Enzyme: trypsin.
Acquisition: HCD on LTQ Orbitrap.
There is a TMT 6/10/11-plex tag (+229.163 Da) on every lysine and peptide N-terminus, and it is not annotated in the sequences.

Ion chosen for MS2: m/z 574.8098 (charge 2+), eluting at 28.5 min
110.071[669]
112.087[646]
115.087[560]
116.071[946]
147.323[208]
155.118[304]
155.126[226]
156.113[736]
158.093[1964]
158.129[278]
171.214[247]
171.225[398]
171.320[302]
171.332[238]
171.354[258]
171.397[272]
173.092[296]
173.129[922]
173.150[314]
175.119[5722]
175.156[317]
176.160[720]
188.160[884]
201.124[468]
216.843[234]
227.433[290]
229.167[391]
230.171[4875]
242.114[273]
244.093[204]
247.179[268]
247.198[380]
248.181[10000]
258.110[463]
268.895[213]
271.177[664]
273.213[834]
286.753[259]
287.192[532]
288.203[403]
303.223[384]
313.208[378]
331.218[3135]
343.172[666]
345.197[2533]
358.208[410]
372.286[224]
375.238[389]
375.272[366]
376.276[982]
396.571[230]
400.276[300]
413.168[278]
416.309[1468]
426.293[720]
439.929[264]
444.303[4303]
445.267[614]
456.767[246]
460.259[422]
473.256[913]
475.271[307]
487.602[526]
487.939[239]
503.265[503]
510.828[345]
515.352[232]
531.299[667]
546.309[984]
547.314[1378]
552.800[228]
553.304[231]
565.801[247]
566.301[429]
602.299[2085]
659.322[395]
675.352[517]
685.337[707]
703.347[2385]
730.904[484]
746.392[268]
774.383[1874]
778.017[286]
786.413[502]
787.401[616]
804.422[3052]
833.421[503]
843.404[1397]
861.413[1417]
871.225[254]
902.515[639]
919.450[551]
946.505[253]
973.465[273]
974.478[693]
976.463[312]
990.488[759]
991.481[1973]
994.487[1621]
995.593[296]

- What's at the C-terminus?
  That is arginine (R).

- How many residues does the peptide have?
  The peptide has 8 residues.

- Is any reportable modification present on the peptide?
  No modification to report.

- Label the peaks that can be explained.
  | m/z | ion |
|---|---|
| 175.119 | y1+ +R |
| 288.203 | y2+ +L |
| 375.238 | y3+ +S |
| 804.422 | y7+ |
| 345.197 | b1+ +D |
| 473.256 | b2+ +Q |
| 602.299 | b3+ +E |
| 703.347 | b4+ +T |
| 774.383 | b5+ +A |
| 861.413 | b6+ +S |
| 158.093 | y1-NH3+ |
| 271.177 | y2-NH3+ |
| 358.208 | y3-NH3+ |
| 786.413 | y7-H2O+ |
| 787.401 | y7-NH3+ |
| 685.337 | b4-H2O+ |
| 843.404 | b6-H2O+ |
| 675.352 | a4+ |
| 746.392 | a5+ |
| 833.421 | a6+ |
| 565.801 | precursor-H2O++ |
| 566.301 | precursor-NH3++ |
| 112.087 | immonium R-NH3 |
| 230.171 | tag ion |

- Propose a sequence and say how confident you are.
  1) DQETASLR [99%]